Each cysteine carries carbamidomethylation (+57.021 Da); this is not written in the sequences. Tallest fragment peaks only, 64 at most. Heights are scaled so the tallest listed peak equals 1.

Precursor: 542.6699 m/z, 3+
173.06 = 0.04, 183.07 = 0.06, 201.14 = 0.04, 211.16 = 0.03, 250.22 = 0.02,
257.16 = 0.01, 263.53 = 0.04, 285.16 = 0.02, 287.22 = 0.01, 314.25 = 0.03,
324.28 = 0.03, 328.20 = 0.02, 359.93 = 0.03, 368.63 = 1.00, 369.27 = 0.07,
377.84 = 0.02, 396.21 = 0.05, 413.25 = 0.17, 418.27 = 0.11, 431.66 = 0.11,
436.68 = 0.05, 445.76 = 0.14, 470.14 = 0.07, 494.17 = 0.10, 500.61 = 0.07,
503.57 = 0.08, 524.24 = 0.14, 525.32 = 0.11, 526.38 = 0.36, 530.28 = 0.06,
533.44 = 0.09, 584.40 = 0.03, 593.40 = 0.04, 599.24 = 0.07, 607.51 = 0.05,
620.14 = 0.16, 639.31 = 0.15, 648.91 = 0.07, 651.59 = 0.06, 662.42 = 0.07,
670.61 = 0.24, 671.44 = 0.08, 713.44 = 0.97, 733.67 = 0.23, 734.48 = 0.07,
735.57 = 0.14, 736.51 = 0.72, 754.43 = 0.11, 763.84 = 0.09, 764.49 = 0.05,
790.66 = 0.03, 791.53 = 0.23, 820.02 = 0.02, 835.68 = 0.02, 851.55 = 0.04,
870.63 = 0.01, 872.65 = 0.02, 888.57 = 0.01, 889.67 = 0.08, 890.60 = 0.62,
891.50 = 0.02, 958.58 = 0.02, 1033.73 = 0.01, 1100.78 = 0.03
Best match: LK[Label:13C(6)15N(2)]LAEVEVPIIVER[Label:13C(6)15N(4)]
Confidence: 99%
Mods: a heavy SILAC label on K2 and a heavy SILAC label on R14
Molecular formula: C62[13C]12H130N12[15N]6O21
Monoisotopic mass: 1624.9883 Da
Matched intensity: 50%
Bonds covered: 8 of 13
Protein match: Lipid II isoglutaminyl synthase (glutamine-hydrolyzing) subunit MurT (murT, A0A0H3JUU7)
Order not fixed by the main ion series: L1-K2, L3-V6, E13-R14
Peak labels:
  314.25 y2
  413.25 y3
  526.38 y4
  639.31 y5
  736.51 y6
  368.63 y6²⁺
  835.68 y7
  418.27 y7²⁺
  250.22 b2
  662.42 b6
  791.53 b7
  890.60 b8
  445.76 b8²⁺
  494.17 b9²⁺
  1100.78 b10
  607.51 b11²⁺
  872.65 b8-H2O
  891.50 b8 M+1

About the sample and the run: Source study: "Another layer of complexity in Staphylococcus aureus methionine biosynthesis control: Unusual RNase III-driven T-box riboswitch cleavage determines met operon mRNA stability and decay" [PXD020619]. Material from Staphylococcus aureus subsp. aureus str. Newman was analysed. The sample: strain: Newman; material: cells; medium: chemically defined medium without methionine; treatment: methionine addition after methionine deprivation; dose: 10 mM methionine. The sample was digested using trypsin. Low-resolution MS/MS; allow 0.5 m/z on fragment masses.